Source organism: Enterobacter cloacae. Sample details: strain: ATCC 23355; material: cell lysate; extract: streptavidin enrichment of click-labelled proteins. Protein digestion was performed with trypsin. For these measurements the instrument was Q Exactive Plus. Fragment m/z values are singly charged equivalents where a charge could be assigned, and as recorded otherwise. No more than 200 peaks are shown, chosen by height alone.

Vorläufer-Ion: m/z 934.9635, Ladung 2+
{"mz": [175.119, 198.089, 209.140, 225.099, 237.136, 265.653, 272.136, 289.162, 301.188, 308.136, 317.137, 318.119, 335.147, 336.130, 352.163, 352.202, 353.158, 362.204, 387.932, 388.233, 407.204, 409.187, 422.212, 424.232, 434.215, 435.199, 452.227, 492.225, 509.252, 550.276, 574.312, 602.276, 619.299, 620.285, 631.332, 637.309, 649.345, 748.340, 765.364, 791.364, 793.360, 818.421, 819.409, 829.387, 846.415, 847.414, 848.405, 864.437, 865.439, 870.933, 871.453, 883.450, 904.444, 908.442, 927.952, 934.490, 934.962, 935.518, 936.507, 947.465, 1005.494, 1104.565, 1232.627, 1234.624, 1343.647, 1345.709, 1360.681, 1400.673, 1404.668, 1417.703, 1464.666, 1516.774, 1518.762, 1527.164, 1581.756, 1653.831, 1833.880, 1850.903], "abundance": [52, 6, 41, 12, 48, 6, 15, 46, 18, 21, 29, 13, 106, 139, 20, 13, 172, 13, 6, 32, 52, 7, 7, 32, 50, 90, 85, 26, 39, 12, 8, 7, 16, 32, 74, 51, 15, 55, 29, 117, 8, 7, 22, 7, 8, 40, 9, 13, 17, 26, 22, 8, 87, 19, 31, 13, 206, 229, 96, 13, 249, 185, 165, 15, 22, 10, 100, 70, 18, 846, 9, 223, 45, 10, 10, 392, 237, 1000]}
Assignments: y1 at 175.119; y2 at 289.162; y3 at 388.233; y4 at 574.312; y5 at 631.332; y6 at 791.364; y7 at 904.444; y8 at 1005.494; y9 at 1104.565; y10 at 1232.627; y11 at 1360.681; y12 at 1417.703; y13 at 1516.774; y14 at 1653.831; y15^2 at 870.933; b3 at 353.158; b4 at 452.227; b5 at 509.252; b6 at 637.309; b7 at 765.364; b8 at 864.437; y2-NH3 at 272.136; y11-NH3 at 1343.647; y12-NH3 at 1400.673; y14-H2O^2 at 818.421; b2-H2O at 198.089; b3-H2O at 335.147; b3-NH3 at 336.130; b4-H2O at 434.215; b4-NH3 at 435.199; b5-NH3 at 492.225; b6-H2O at 619.299; b6-NH3 at 620.285; b7-NH3 at 748.340; b8-H2O at 846.415; b8-NH3 at 847.414; b9-H2O at 947.465; b13-NH3 at 1464.666; a4 at 424.232; precursor^2 at 934.962; internal HV-CO at 209.140; internal SH at 225.099; internal HV at 237.136; internal HVGQ at 422.212; b8-NH3 13C at 848.405
Candidate peptides:
#1 QSHVGQQVTLC[Carbamidomethyl]GWVNR (99%)
Theoretical neutral mass: 1867.9111 Da; Backbone bonds with an ion: 15 of 15; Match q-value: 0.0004; Observed mass: 1867.912 Da; Order not fixed by the main ion series: none